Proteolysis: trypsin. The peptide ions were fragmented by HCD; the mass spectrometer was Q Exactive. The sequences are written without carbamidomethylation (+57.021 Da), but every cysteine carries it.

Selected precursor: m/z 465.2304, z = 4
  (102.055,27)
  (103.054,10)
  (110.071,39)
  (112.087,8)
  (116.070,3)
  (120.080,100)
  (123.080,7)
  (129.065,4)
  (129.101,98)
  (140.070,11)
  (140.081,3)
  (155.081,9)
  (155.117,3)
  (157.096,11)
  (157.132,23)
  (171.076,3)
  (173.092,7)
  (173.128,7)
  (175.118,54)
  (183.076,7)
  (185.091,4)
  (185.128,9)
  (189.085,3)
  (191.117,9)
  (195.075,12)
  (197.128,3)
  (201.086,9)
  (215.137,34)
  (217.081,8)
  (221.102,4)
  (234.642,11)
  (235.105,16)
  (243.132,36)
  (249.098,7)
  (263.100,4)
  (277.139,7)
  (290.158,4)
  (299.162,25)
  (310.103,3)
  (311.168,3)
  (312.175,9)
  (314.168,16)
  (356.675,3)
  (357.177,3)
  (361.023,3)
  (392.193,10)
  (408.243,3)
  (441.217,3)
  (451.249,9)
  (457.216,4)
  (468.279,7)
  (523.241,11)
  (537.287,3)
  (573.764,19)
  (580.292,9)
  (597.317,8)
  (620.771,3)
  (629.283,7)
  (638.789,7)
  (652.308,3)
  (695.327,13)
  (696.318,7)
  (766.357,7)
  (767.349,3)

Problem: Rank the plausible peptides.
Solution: {"GVLEAIETDFADEHRR": 0.99}

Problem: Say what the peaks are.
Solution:
- y1, 175.12
- y3, 468.28
- y3++, 234.64
- y4, 597.32
- y4++, 299.16
- y5++, 356.68
- y6++, 392.19
- y8++, 523.24
- y9++, 573.76
- b2, 157.10
- y3-NH3, 451.25
- y4-NH3, 580.29
- y4-H2O++, 290.16
- y6-NH3, 766.36
- y7-NH3++, 457.22
- y10-H2O++, 629.28
- a2, 129.10
- int. AI-CO, 157.13
- int. EA-CO, 173.09
- int. EA-H2O, 183.08
- int. AI, 185.13
- int. TD-CO, 189.09
- int. EA, 201.09
- int. LE-CO, 215.14
- int. TD, 217.08
- int. DF-CO, 235.11
- int. LE, 243.13
- int. DF, 263.10
- int. LEA, 314.17
- imm E, 102.06
- imm H, 110.07
- imm R-NH3, 112.09
- imm F, 120.08